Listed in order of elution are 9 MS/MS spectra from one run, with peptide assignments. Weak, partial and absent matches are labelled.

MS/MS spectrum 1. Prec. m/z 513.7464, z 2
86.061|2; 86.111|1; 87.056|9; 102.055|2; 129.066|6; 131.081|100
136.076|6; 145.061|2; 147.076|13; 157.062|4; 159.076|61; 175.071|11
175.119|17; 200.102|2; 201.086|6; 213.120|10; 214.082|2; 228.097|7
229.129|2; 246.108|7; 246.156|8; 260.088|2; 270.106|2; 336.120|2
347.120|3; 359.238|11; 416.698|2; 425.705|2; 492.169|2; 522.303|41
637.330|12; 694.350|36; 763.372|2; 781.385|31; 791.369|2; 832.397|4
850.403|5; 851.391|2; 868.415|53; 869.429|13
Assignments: y1 +R at 175.119, y4 +ISF at 522.303, y5 +D(cam) at 694.350, y6 +S at 781.385, y7 +S at 868.415, b2 +GT at 159.076, b3 +S at 246.108, y6-H2O at 763.372, y7-H2O at 850.403, y7-NH3 at 851.391, y7-H2O++ at 425.705, b3-H2O at 228.097, a2 at 131.081, internal SS-CO at 147.076, internal SS-H2O at 157.062, internal SS at 175.071, internal SD(cam) at 260.088, internal SSD(cam) at 347.120
Interpretation: GTSSD(cam)ISFR
How sure: likely
Could also be: nothing close

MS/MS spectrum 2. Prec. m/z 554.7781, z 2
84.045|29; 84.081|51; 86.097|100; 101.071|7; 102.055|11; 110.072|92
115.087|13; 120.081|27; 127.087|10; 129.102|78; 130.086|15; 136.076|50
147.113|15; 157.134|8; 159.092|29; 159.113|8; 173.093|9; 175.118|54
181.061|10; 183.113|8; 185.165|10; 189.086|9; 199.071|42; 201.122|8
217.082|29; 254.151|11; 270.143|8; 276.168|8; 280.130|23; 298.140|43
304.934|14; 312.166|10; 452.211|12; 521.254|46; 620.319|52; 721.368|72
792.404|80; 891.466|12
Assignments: y1 +R at 175.118, y2 +T at 276.168, y4 +MN at 521.254, y5 +V at 620.319, y6 +T at 721.368, y7 +A at 792.404, y8 +V at 891.466, b2 +ES at 217.082, b2-H2O at 199.071, b3-H2O at 298.140, a1 at 102.055, a2 at 189.086, internal AT at 173.093, internal TV-H2O at 183.113, internal TV at 201.122, immonium E-H2O at 84.045
Interpretation: ESVATVMNTR via the M+1 peak
How sure: near certain
Could also be: nothing close
Monoisotopic mass: 1106.5390 Da; Bond coverage: 7 of 9; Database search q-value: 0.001; Protein: IF rod domain-containing protein (DPMN_148572, A0A9D4FB47); Residues the ladder does not order: E1-S2, M7-N8

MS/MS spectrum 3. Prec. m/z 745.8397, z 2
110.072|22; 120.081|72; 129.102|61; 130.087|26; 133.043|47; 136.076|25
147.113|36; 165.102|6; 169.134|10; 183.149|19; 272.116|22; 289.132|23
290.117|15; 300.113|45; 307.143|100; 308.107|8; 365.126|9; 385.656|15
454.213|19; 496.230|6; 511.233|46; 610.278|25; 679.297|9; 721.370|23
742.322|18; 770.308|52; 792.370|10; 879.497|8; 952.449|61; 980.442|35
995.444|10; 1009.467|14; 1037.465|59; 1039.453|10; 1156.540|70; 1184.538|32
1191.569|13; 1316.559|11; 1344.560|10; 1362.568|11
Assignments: y1 +K at 147.113, y2 +C(cam) at 307.143, y3 +F at 454.213, y4 +G at 511.233, y6 +PI at 721.370, y8 +NC(cam) at 995.444, y10 +PV at 1191.569, b2 +C(pyrocam)R at 300.113, b4 +PV at 496.230, b5 +N at 610.278, b6 +C(cam) at 770.308, b6++ at 385.656, b8 +PI at 980.442, b9 +G at 1037.465, b10 +F at 1184.538, b11 +C(cam) at 1344.560, y1-H2O at 129.102, y1-NH3 at 130.087, y2-H2O at 289.132, y2-NH3 at 290.117, a2 at 272.116, a8 at 952.449, a9 at 1009.467, a10 at 1156.540, internal FC(cam) at 308.107, internal GFC(cam) at 365.126, immonium F at 120.081, immonium C(cam) at 133.043
Interpretation: C(pyrocam)RPVNC(cam)PIGFC(cam)K
How sure: likely
Could also be: nothing close

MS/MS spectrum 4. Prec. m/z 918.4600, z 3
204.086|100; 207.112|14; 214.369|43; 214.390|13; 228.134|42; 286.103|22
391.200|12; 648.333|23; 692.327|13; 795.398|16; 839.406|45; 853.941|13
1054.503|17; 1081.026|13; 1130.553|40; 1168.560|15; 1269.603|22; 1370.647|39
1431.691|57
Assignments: y6 at 648.333, y7 +F at 795.398, y10 +PTH at 1130.553, y13 +GPF at 1431.691, y15++ +FK at 853.941, b3 +GVA at 228.134, b4 +Y at 391.200
Interpretation: GVAYGQQNIDFKGPFPTHFSQTGQK via the M+1 peak
How sure: very likely
Could also be: nothing close
Monoisotopic mass: 2751.3405 Da; Bond coverage: 7 of 24; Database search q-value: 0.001; Protein: Sialate O-acetylesterase domain-containing protein (DPMN_012317, A0A9D4S2M0); Residues the ladder does not order: G1-A3, G5-D10, F11-K12, G13-F15, P16-H18, S20-K25

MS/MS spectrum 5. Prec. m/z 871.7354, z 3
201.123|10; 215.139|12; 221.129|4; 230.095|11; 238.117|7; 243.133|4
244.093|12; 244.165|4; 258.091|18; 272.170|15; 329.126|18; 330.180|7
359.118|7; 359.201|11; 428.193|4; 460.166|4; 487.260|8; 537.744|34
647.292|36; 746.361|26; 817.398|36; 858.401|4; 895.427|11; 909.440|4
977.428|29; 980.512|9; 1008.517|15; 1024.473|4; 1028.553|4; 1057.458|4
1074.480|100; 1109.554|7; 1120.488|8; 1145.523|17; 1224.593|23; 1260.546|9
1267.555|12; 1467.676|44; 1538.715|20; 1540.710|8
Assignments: none made
Interpretation: not identified

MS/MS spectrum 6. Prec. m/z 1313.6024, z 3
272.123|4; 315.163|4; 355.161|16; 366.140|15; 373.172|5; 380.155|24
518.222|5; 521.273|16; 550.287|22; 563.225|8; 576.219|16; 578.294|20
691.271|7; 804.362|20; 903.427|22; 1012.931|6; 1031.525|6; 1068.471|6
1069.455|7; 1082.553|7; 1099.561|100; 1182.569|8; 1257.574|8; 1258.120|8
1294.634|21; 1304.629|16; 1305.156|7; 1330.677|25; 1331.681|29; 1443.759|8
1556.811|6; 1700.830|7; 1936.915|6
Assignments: y4 at 521.273, y9 at 1099.561, y9++ at 550.287, y14 at 1700.830, b4 at 563.225, b5 +Q at 691.271, b6 +L at 804.362, b7 +V at 903.427, b8 +K at 1031.525, b16++ at 1012.931, b17++ +L at 1069.455, y9-NH3 at 1082.553
Interpretation: DFYHQLVKPDC(cam)MDMEDLVC(cam)IVNDPRPNNPYNK via the M+2 peak
How sure: very likely
Could also be: nothing close
Monoisotopic mass: 3935.7739 Da; Bond coverage: 10 of 31; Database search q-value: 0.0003; Protein: Bleomycin hydrolase (DPMN_015176, A0A9D4ND52); Residues the ladder does not order: D1-H4, P9-D16, C19-D23, P24-N28, P29-K32

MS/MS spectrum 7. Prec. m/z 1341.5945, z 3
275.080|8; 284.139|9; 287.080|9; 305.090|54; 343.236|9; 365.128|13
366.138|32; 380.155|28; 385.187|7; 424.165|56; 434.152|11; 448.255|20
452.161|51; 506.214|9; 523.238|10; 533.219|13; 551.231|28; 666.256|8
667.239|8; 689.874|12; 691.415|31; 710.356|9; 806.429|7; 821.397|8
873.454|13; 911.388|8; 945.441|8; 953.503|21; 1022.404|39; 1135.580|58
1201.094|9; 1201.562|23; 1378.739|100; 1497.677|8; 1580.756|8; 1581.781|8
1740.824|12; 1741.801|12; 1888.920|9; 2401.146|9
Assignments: y3 +VPK at 343.236, y6 +GKY at 691.415, y7 +D at 806.429, y8 +F at 953.503, y12 at 1378.739, y12++ at 689.874, y15 +C(cam)SD at 1740.824, b3 +SC(cam)G at 305.090, b4 +F at 452.161, b5 +V at 551.231, b3-H2O at 287.080, b4-H2O at 434.152, b5-H2O at 533.219, a4 at 424.165, a5 at 523.238, internal C(cam)GG at 275.080, internal PW at 284.139, internal C(cam)GF at 365.128, internal PWT at 385.187, internal GKYV at 448.255
Interpretation: SC(cam)GFVC(cam)GGIYDYAGNPWTQFC(cam)SDPSLQFDGKYVPK via the M+2 peak
How sure: likely
Could also be: SC(cam)GFVC(cam)GGIYDYAGN(deam)PWTQFC(cam)SDPSLQFDGKYVPK via the M+1 peak [long shot]; SC(cam)GFVC(cam)GGIYDYAGNPWTQ(deam)FC(cam)SDPSLQFDGKYVPK via the M+1 peak [long shot]
Protein: Profilin (DPMN_138957, A0A9D4G4V5)

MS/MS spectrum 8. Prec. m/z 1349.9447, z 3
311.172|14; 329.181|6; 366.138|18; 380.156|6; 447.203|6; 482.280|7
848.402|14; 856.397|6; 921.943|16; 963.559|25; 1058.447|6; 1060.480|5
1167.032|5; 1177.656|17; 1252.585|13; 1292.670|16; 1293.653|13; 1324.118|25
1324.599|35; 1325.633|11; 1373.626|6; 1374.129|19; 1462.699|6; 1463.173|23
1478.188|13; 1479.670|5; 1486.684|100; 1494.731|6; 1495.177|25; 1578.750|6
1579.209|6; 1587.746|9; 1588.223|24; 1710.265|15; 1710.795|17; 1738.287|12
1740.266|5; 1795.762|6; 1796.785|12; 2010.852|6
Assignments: y8 at 963.559, y8++ at 482.280, y10 +VD at 1177.656, y11 +D at 1292.670, y16++ at 848.402, y17++ +F at 921.943, y21++ at 1167.032, y25++ at 1324.118, y26++ +V at 1373.626, y28++ +PE at 1486.684, y29++ +W(ox) at 1587.746, y32++ +GPF at 1738.287, b3 +NLT at 329.181, y28-NH3++ at 1478.188, y29-H2O++ at 1578.750, y29-NH3++ at 1579.209, b3-H2O at 311.172, b8-H2O at 856.397, b9-H2O at 1058.447, internal PFW(ox) at 447.203
Interpretation: NLTEDGPFW(ox)PEVGSGIC(cam)C(cam)GIFGSSGDDVDRLGFAMLR
How sure: long shot
Could also be: nothing close

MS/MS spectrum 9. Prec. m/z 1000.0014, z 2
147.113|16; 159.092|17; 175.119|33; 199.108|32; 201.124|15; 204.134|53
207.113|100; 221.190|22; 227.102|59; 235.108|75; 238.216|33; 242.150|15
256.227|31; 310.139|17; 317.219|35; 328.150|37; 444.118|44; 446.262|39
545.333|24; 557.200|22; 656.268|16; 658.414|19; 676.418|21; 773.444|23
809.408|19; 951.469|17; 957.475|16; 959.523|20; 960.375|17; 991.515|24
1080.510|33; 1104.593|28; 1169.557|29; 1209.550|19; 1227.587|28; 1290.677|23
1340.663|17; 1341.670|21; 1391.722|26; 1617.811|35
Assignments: y1 +K at 147.113, y2 +G at 204.134, y3 +L at 317.219, y4 +E at 446.262, y5 +V at 545.333, y6 +I at 658.414, y7 +D at 773.444, y8 +W(diox) at 991.515, y9 +L at 1104.593, y10 +W at 1290.677, y11 +T at 1391.722, y13 +PE at 1617.811, y13++ at 809.408, b2 +SF at 235.108, a2 at 207.113, internal PE-CO at 199.108, internal PE at 227.102, internal PET-H2O at 310.139, internal PET at 328.150, immonium W at 159.092
Interpretation: SFFPETWLW(diox)DIVELGK
How sure: very likely
Could also be: nothing close
Monoisotopic mass: 1997.9775 Da; Error: +5.4 ppm; Bond coverage: 13 of 15; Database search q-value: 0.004; Residues the ladder does not order: S1-F2, P4-E5

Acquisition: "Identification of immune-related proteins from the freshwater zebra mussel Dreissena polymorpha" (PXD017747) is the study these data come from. The sample originates from Dreissena polymorpha. The proteins underwent trypsin digestion. Spectra were acquired on Q Exactive HF.